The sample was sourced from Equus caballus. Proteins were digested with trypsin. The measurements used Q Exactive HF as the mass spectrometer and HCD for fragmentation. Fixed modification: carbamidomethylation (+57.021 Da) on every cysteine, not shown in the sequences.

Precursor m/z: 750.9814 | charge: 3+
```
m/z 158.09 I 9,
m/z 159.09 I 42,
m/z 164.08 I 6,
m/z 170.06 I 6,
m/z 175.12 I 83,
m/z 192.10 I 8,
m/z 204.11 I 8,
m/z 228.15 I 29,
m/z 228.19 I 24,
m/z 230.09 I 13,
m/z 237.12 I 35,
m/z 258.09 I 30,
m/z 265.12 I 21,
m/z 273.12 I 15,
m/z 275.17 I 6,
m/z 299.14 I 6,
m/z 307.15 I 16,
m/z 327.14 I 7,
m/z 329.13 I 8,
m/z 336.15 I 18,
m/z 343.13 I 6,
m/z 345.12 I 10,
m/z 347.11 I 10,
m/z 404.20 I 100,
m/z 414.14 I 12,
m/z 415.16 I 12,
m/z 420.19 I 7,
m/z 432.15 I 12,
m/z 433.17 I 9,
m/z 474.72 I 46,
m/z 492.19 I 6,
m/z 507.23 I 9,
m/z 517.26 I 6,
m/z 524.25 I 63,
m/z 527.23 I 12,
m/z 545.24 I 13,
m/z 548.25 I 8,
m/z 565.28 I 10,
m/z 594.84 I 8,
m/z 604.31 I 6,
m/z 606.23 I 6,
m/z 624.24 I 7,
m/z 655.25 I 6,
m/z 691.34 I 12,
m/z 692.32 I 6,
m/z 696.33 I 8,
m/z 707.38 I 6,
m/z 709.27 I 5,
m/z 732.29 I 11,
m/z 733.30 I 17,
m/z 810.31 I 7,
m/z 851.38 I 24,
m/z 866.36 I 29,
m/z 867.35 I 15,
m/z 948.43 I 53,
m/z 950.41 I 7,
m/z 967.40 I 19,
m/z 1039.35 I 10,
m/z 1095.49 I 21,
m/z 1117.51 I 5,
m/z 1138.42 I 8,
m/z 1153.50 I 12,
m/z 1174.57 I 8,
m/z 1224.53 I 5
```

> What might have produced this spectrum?
- TYAAGCGECSVFPCSSIPCK: 0.99

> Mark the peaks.
307.15 is y2+ | 404.20 is y3+ | 604.31 is y5+ | 691.34 is y6+ | 851.38 is y7+ | 948.43 is y8+ | 474.72 is y8++ | 1095.49 is y9+ | 548.25 is y9++ | 265.12 is b2+ | 336.15 is b3+ | 624.24 is b6+ | 810.31 is b8+ | 606.23 is b6-H2O+ | 1039.35 is b10-H2O+ | 1138.42 is b11-H2O+ | 237.12 is a2+ | 345.12 is int. PCS | 432.15 is int. PCSS | 492.19 is int. FPCS | 545.24 is int. PCSSI

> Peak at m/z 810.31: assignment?
The m/z 810.31 peak is b8+, meaning the first 8 residues (TYAAGCGE), charge 1+.